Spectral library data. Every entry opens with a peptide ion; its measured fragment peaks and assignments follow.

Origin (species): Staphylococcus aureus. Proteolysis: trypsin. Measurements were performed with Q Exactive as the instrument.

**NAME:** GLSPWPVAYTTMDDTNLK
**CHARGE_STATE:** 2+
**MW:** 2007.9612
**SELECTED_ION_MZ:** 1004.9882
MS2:
#1 125.0707(0.02)
#2 143.1174(0.02) <a2>
#3 159.0914(0.06) <immonium W>
#4 169.1331(0.03) <int. PV-CO>
#5 171.1125(0.02) <b2>
#6 185.0920(0.02) <int. SP>
#7 197.1278(0.03) <int. PV>
#8 202.1183(0.02)
#9 224.1023(0.02)
#10 240.1338(0.02) <b3-H2O>
#11 248.7691(0.02)
#12 248.9333(0.01)
#13 256.1438(0.20) <int. PW-CO>
#14 268.1649(0.06) <int. PVA>
#15 284.1389(0.33) <int. PW>
#16 299.6934(0.02)
#17 312.1703(0.03)
#18 325.1862(0.04)
#19 337.1863(0.02) <b4-H2O>
#20 343.1768(0.02)
#21 353.1595(0.02) <int. SPW-H2O>
#22 355.1967(0.02) <b4>
#23 371.1708(0.06) <int. SPW>
#24 381.1919(0.04) <int. PWP>
#25 399.2015(0.06)
#26 403.2363(0.02)
#27 426.2496(0.02)
#28 428.1916(0.02)
#29 431.2312(0.02) <int. PVAY>
#30 435.5229(0.02)
#31 439.0896(0.02)
#32 468.2229(0.02) <int. SPWP>
#33 475.2858(0.07) <y4>
#34 480.2603(0.04) <int. PWPV>
#35 495.2709(0.05)
#36 513.2805(0.06) <a5>
#37 523.2639(0.04) <b5-H2O>
#38 541.2753(0.10) <b5>
#39 551.2960(0.05) <int. PWPVA>
#40 590.3128(0.06) <y5>
#41 624.1163(0.02)
#42 705.3395(0.05) <y6>
#43 768.3503(0.03)
#44 808.4370(0.03) <b8>
#45 836.3807(0.06) <y7>
#46 867.4196(0.05) <y15-H2O^2+>
#47 937.4248(0.13) <y8>
#48 971.4914(0.02) <b9>
#49 994.4199(0.04)
#50 1000.4315(0.02)
#51 1038.4753(0.27) <y9>
#52 1184.5082(0.02) <y10-NH3>
#53 1201.5409(0.24) <y10>
#54 1254.5579(0.02) <y11-H2O>
#55 1272.5758(0.32) <y11>
#56 1323.5992(0.03)
#57 1371.6527(0.06) <y12>
#58 1450.6815(0.03) <y13-H2O>
#59 1468.6954(1.00) <y13>
#60 1654.7760(0.12) <y14>
#61 1751.8292(0.10) <y15>
#62 1784.8521(0.02)
#63 1838.8467(0.03) <y16>
#64 1928.9384(0.04)
Certainty: 99%

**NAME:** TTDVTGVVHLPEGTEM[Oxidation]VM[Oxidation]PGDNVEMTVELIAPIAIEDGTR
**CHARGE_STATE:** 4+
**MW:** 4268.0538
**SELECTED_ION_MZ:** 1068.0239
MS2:
#1 183.1491(0.03) <int. LP-CO>
#2 199.1804(0.02)
#3 201.1229(0.02) <int. VT>
#4 211.1439(0.03) <int. LP>
#5 215.0847(0.02)
#6 229.1178(0.04) <int. VE>
#7 282.1806(0.03) <int. IAP>
#8 318.1294(0.02) <b3>
#9 326.1158(0.02)
#10 330.1651(0.02) <int. TVE>
#11 333.1872(0.13) <y3>
#12 344.1271(0.02)
#13 384.1502(0.02) <int. PGDN>
#14 417.1977(0.03) <b4>
#15 448.2147(0.03) <y4>
#16 455.2243(0.02)
#17 483.2195(0.03) <int. PGDNV>
#18 577.2568(0.04) <y5>
#19 612.2621(0.06) <int. PGDNVE>
#20 690.3393(0.05) <y6>
#21 743.3008(0.03)
#22 759.2971(0.02)
#23 761.3788(0.11) <y7>
#24 826.3414(0.05)
#25 833.8941(0.02)
#26 848.0522(0.03)
#27 874.4634(0.03) <y8>
#28 891.7345(0.02)
#29 910.4623(0.04) <b9>
#30 943.4374(0.02)
#31 971.5146(1.00) <y9>
#32 995.5451(0.02) <a10>
#33 1023.5459(0.07) <b10>
#34 1042.5520(0.48) <y10>
#35 1054.4457(0.02)
#36 1072.4530(0.06)
#37 1091.4911(0.02)
#38 1155.6342(0.20) <y11>
#39 1185.5476(0.02)
#40 1198.5474(0.02)
#41 1249.6328(0.02) <b12>
#42 1268.7078(0.06)
#43 1298.6205(0.02)
#44 1328.5944(0.02)
#45 1397.7604(0.08) <y13>
#46 1437.1505(0.02)
#47 1683.7876(0.06) <b16>
#48 1782.8522(0.07) <b17>
#49 1782.8694(0.03)
#50 1911.8915(0.07) <b18-H2O>
#51 1929.8895(0.15) <b18>
#52 2313.0330(0.02) <b22>
#53 2412.0837(0.06)
#54 2412.0964(0.02) <b23>
#55 2413.1038(0.07)
#56 2524.1323(0.02) <b24-NH3>
#57 2541.1465(0.06) <b24>
#58 2673.1836(0.05)
#59 2755.2207(0.04)
#60 2755.2295(0.03) <b26-H2O>
#61 2773.2437(0.02) <b26>
#62 2854.2937(0.04) <b27-H2O>
#63 3001.3499(0.03) <b28>
#64 3479.9038(0.02)
Certainty: 99%

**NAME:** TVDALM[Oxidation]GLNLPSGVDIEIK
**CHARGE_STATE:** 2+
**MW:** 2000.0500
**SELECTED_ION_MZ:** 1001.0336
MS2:
#1 123.8060(0.02)
#2 137.1091(0.02)
#3 138.4148(0.02)
#4 156.3183(0.02)
#5 173.1283(0.06) <a2>
#6 201.1226(0.02) <b2>
#7 243.8848(0.03)
#8 260.1971(0.05) <y2>
#9 289.1680(0.03)
#10 300.1544(0.03) <int. DAL>
#11 307.7732(0.03)
#12 316.1504(0.12) <b3>
#13 341.1822(0.03) <int. PSGV>
#14 353.1802(0.02)
#15 359.1915(0.03) <a4>
#16 369.1757(0.04) <b4-H2O>
#17 371.2297(0.05) <y3-H2O>
#18 383.1927(0.03)
#19 387.1866(0.10) <b4>
#20 389.2396(0.07) <y3>
#21 432.1911(0.03) <int. M[Oxidation]GLN>
#22 447.1912(0.04) <int. DALM[Oxidation]>
#23 447.2774(0.03)
#24 454.2660(0.03)
#25 456.2072(0.07) <int. PSGVD>
#26 472.2751(0.03) <a5>
#27 482.2609(0.08) <b5-H2O>
#28 500.2714(0.03) <b5>
#29 502.3228(0.07) <y4>
#30 545.2744(0.07)
#31 551.2825(0.04)
#32 569.2899(0.06) <int. PSGVDI>
#33 599.2830(0.04)
#34 617.3011(0.04)
#35 617.3477(0.14) <y5>
#36 629.2936(0.04) <b6-H2O>
#37 647.3045(0.04) <b6>
#38 680.3251(0.03)
#39 686.3143(0.05) <b7-H2O>
#40 698.3367(0.07)
#41 709.8027(0.03)
#42 773.4405(0.08) <y7>
#43 780.4279(0.04)
#44 799.4006(0.06) <b8-H2O>
#45 811.4197(0.04)
#46 914.4249(0.06) <b9-NH3>
#47 931.4534(0.07) <b9>
#48 939.5121(0.07) <y9-H2O>
#49 957.5246(1.00) <y9>
#50 980.5397(0.07) <b10-CH4SO>
#51 1015.7798(0.03)
#52 1027.5264(0.08)
#53 1044.5374(0.11) <b10>
#54 1070.6118(0.25) <y10>
#55 1080.5876(0.03)
#56 1167.6287(0.05) <y11-NH3>
#57 1170.5892(0.04)
#58 1184.6494(0.31) <y11>
#59 1297.7386(0.05) <y12>
#60 1354.7573(0.28) <y13>
#61 1438.7937(0.07)
#62 1501.7969(0.08) <y14>
#63 1847.7314(0.04)
#64 1938.0583(0.04)
Certainty: 99%

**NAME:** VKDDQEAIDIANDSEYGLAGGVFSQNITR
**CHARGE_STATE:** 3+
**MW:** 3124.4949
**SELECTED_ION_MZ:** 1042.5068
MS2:
#1 129.1017(0.02)
#2 136.0752(0.02) <immonium Y>
#3 175.1185(0.03) <y1>
#4 201.1229(0.02) <int. ID-CO>
#5 229.1175(0.03) <int. ID>
#6 257.1600(0.02)
#7 276.1657(0.08) <y2>
#8 301.1132(0.02) <int. AND>
#9 343.1963(0.02) <b3>
#10 389.2498(0.03) <y3>
#11 414.1972(0.03) <int. DIAN>
#12 428.1408(0.02)
#13 433.2285(0.02) <y7^2+>
#14 503.2929(0.06) <y4>
#15 517.1877(0.02)
#16 529.2248(0.03)
#17 559.1963(0.02)
#18 586.2814(0.02) <b5>
#19 616.2549(0.03)
#20 631.3505(0.06) <y5>
#21 672.2799(0.02)
#22 680.2502(0.01)
#23 687.2904(0.04)
#24 715.3249(0.05) <b6>
#25 718.3821(0.25) <y6>
#26 737.2709(0.02)
#27 756.8258(0.02)
#28 761.8167(0.02)
#29 768.3502(0.01) <b7-H2O>
#30 786.3607(0.10) <b7>
#31 848.4260(0.02) <y7-NH3>
#32 850.3488(0.03)
#33 865.4504(0.55) <y7>
#34 881.4316(0.01) <b8-H2O>
#35 899.4447(0.20) <b8>
#36 908.3621(0.02)
#37 915.4056(0.03)
#38 921.3936(0.02)
#39 964.5192(0.12) <y8>
#40 965.3823(0.02)
#41 1014.4720(0.15) <b9>
#42 1021.5400(0.28) <y9>
#43 1061.5366(0.03) <y10-NH3>
#44 1078.5616(1.00) <y10>
#45 1109.5425(0.01) <b10-H2O>
#46 1127.5542(0.12) <b10>
#47 1149.5985(0.60) <y11>
#48 1198.5906(0.07) <b11>
#49 1262.6818(0.10) <y12>
#50 1312.6451(0.02) <b12>
#51 1319.7047(0.20) <y13>
#52 1427.6603(0.03) <b13>
#53 1482.7661(0.09) <y14>
#54 1599.7430(0.03)
#55 1611.8065(0.02) <y15>
#56 1625.7317(0.02) <b15-H2O>
#57 1635.7122(0.03)
#58 1643.7314(0.05) <b15>
#59 1750.7306(0.04)
#60 1792.7888(0.02)
#61 1845.8230(0.02) <b17-H2O>
#62 1863.8142(0.05) <b17>
#63 1976.9080(0.01) <b18>
#64 2084.0298(0.05)
Certainty: 98%

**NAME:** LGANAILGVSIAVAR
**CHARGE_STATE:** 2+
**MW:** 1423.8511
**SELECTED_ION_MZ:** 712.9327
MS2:
#1 122.0810(0.13)
#2 123.6051(0.04)
#3 125.2998(0.03)
#4 126.7738(0.03)
#5 128.4475(0.04)
#6 155.2088(0.04)
#7 158.3555(0.04)
#8 171.1125(0.08) <b2>
#9 171.5440(0.04)
#10 175.0103(0.04)
#11 249.6959(0.05)
#12 259.8879(0.06)
#13 281.1583(0.05)
#14 299.1708(0.06) <int. NAI>
#15 301.2325(0.05)
#16 317.1456(0.05)
#17 325.1870(0.08)
#18 363.3719(0.06)
#19 382.2073(0.19)
#20 399.2325(0.08) <y4-NH3>
#21 410.2027(0.16) <b5-NH3>
#22 427.2290(0.17) <b5>
#23 486.0312(0.05)
#24 495.2916(0.13)
#25 512.3180(0.09) <y5-NH3>
#26 523.2849(0.07) <b6-NH3>
#27 540.3138(0.08) <b6>
#28 613.3427(0.07)
#29 616.3751(0.11) <y6>
#30 715.4423(0.13) <y7>
#31 772.4645(0.67) <y8>
#32 885.5493(1.00) <y9>
#33 998.6321(0.30) <y10>
#34 1069.6705(0.15) <y11>
#35 1098.1752(0.05)
#36 1283.8877(0.08)
Certainty: 99%